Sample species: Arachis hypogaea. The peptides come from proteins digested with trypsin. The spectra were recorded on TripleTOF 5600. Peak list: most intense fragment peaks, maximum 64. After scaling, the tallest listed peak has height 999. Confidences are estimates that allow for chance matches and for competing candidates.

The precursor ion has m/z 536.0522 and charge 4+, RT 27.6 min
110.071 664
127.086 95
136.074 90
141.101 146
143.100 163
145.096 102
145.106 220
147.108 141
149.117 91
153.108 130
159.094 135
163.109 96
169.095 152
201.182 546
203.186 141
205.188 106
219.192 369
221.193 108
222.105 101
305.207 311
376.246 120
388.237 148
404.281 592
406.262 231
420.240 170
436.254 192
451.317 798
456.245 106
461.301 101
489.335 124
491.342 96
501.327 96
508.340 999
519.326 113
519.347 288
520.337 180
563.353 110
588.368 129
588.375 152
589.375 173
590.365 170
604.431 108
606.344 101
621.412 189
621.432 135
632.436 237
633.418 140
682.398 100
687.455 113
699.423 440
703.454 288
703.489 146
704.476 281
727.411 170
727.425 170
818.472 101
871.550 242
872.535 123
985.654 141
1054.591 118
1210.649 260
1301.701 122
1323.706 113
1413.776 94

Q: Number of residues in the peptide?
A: 13 residues in total.

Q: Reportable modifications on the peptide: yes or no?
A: Yes, namely an iTRAQ 8-plex tag on the N-terminus and an iTRAQ 8-plex tag on K13.

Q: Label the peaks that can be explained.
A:
451.317	y1
588.375	y2
687.455	y3
818.472	y4
1301.701	y9
404.281	b1
590.365	b2
727.425	b3
1210.649	b8
1323.706	b9
699.423	a3
110.071	Imm-H
159.094	Imm-W
305.207	tag ion

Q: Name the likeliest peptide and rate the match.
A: [+304.2054]-VWHIGPTDLMVHK[+304.2054] (prob. 0.99)

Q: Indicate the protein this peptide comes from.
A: Uncharacterized protein (Ahy_A09g045256, A0A445BLY8), residues 236 to 248 (not unique: other genes encoding it, 1).

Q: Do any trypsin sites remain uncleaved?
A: No missed sites.

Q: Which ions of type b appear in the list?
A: b1, b2, b3, b8 and b9.

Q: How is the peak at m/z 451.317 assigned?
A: You are looking at y1 at m/z 451.317, which corresponds to the last residue (K), charge 1+.